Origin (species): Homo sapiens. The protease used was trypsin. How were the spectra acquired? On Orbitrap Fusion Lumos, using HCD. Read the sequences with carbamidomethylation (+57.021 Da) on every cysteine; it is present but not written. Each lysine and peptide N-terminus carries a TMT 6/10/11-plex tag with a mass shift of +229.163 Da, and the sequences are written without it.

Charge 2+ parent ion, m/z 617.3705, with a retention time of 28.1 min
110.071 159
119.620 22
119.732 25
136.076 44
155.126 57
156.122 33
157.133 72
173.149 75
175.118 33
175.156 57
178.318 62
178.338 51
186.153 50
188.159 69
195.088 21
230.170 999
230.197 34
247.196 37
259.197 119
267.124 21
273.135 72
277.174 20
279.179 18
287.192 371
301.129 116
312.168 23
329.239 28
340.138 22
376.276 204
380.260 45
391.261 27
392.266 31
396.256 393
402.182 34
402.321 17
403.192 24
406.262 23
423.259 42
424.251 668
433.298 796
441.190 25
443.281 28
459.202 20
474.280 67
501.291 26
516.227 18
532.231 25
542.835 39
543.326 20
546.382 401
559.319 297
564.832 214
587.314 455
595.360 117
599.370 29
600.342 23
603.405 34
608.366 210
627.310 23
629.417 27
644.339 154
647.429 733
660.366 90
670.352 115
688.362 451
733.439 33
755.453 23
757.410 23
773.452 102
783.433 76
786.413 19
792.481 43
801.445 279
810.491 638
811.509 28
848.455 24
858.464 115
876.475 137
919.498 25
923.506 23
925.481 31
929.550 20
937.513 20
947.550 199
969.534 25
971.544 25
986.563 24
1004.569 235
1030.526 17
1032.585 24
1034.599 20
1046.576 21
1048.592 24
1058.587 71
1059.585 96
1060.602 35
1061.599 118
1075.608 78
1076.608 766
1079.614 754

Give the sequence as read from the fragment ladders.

Precursor at m/z 617.3705 and 2+, hence neutral mass 1232.726 Da.

y-ion series, C-terminus onward, starting at 19.018 (water plus a proton):
y1 376.276: +357.258 = K(+229.16)
y2 433.298: +57.022 = G
y3 546.382: +113.084 = L/I
y4 647.429: +101.047 = T
y5 810.491: +163.062 = Y
y6 947.550: +137.059 = H
MH+ exceeds the last y ion by 286.18, corresponding to G with the terminal +229.16

b fragments, read from the N-terminus, starting with one proton (1.007):
b1 287.192: +286.185 = G with the terminal +229.16
b2 424.251: +137.059 = H
b3 587.314: +163.063 = Y
b4 688.362: +101.048 = T
b5 801.445: +113.083 = L/I
b6 858.464: +57.019 = G
Last b ion to whole peptide (MH+, less water): 357.26 = K(+229.16)

Matched to GHYTIGK, 1232.728 Da calc. These steps cannot tell L from I.

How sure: 0.99
Fragment annotation:
110.071,imm(H)
136.076,imm(Y)
230.170,tag ion
259.197,a1
273.135,internal HY-CO
287.192,b1
301.129,internal HY
376.276,y1
396.256,a2
424.251,b2
433.298,y2
474.280,y6²⁺
546.382,y3
559.319,a3
587.314,b3
608.366,precursor-H2O²⁺
629.417,y4-H2O
647.429,y4
660.366,a4
670.352,b4-H2O
688.362,b4
773.452,a5
783.433,b5-H2O
792.481,y5-H2O
801.445,b5
810.491,y5
858.464,b6
947.550,y6